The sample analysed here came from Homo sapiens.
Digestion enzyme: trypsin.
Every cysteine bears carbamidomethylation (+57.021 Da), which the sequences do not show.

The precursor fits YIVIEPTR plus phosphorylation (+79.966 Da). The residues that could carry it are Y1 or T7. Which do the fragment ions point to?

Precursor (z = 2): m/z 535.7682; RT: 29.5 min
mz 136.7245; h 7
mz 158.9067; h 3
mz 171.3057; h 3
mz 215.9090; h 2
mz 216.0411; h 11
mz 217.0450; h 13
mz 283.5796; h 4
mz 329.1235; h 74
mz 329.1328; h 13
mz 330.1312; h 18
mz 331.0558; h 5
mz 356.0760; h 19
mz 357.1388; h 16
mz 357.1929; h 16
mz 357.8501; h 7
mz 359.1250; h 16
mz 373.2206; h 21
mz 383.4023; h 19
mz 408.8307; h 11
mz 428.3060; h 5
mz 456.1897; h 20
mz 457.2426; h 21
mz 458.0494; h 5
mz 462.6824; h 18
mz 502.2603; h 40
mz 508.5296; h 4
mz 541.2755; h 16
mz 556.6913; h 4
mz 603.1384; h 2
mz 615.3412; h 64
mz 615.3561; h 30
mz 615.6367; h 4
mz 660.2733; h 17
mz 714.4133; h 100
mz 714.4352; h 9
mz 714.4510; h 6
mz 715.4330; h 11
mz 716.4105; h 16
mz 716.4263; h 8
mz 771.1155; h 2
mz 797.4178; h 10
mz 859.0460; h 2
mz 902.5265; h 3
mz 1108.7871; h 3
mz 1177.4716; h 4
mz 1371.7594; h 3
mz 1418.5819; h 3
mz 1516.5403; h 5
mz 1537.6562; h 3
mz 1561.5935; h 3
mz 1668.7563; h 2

So it is Y1: Y(+79.97)IVIEPTR. The ions y4+ at 502.2603, y5+ at 615.3412 and y6+ at 714.4133 fit Y1 and not T7.

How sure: very high, 99%
Ion assignments: 216.0411 = a1+; 329.1235 = a2+; 373.2206 = y3+; 456.1897 = b3+; 502.2603 = y4+; 615.3412 = y5+; 714.4133 = y6+